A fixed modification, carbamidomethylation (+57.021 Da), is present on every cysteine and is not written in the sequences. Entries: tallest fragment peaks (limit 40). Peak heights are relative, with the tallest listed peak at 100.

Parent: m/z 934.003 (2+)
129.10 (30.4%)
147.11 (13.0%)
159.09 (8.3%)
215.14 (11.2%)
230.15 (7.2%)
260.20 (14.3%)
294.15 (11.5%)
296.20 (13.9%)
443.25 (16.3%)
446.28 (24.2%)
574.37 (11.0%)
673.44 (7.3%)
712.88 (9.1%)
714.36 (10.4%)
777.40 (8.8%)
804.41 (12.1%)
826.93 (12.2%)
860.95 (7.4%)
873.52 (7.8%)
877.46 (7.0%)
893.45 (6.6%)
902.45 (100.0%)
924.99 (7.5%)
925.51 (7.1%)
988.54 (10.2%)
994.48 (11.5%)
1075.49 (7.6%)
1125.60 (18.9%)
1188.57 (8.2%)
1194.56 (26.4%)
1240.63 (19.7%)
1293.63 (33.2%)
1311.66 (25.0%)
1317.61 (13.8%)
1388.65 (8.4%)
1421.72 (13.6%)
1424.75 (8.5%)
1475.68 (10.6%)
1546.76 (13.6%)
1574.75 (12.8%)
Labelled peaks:
- 147.11: y1 +K
- 260.20: y2 +L
- 446.28: y3 +W
- 574.37: y4 +K
- 673.44: y5 +V
- 873.52: y7 +AE
- 988.54: y8 +D
- 1125.60: y9 +H
- 1240.63: y10 +D
- 1311.66: y11 +A
- 1424.75: y12 +L
- 712.88: y12(2+)
- 777.40: y13(2+) +E
- 826.93: y14(2+) +V
- 877.46: y15(2+) +T
- 215.14: b2 +LT
- 443.25: b4 +VE
- 994.48: b9
- 1194.56: b11 +AE
- 1293.63: b12 +V
- 1421.72: b13 +K
- 804.41: b14(2+) +W
- 860.95: b15(2+) +L
- 129.10: y1-18
- 296.20: b3-18
- 924.99: parent-18(2+)
- 159.09: W immonium
Proposed sequence: LTVELADHDAEVKWLK 99%
Modifications: none
Elemental formula: C85H135N21O26
Calculated mass: 1865.9887 Da
Explained intensity: 64%
Cleavages seen: 14 of 15
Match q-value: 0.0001
Protein match: Myosin-binding protein C, cardiac-type (MYBPC3, Q14896)
Residues: 383-398
Measured neutral mass: 1865.991 Da
Looks chimeric with: TIRPMDMETIEASVM[Oxidation]K [z=2] - y2 294.15, b6 714.36, b9 1075.49, b10 1188.57, b11 1317.61, b12 1388.65, b13 1475.68, b14 1574.75

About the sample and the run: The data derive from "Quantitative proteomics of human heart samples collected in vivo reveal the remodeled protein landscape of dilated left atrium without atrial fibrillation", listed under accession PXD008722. The sample derives from Homo sapiens. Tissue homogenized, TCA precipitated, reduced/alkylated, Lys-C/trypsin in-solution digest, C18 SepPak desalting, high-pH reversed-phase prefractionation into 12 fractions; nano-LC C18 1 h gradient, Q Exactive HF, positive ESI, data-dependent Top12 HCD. Conditions of this sample: material: right atrium biopsy; clinical group: mitral valve regurgitation; fraction: 4. Proteolysis: trypsin. Fragmentation = HCD.